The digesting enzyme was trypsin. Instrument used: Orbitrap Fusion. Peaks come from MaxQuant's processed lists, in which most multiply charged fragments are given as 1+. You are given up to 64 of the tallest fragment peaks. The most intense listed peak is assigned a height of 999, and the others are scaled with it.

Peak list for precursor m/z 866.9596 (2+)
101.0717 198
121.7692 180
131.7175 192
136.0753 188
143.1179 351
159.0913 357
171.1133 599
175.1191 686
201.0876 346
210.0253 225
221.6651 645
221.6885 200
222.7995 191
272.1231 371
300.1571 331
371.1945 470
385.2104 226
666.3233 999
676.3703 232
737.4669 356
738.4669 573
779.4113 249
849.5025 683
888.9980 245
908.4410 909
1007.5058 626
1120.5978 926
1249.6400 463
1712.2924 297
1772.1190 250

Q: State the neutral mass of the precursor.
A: Subtract 1.00728 from the m/z and multiply the result by 2: 1731.905 Da.

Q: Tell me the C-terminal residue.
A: That is arginine (R).

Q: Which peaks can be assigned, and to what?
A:
  175.12 y1 +R
  666.32 y6
  779.41 y7 +L
  908.44 y8 +E
  1007.51 y9 +V
  1120.60 y10 +L
  1249.64 y11 +E
  171.11 b2 +VA
  300.16 b3 +E
  371.19 b4 +A
  143.12 a2
  201.09 int. AE
  272.12 int. AEA
  385.21 int. AEAI
  136.08 immonium Y

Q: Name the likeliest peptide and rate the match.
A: VAEAIELVELGEYAAR, probability 0.99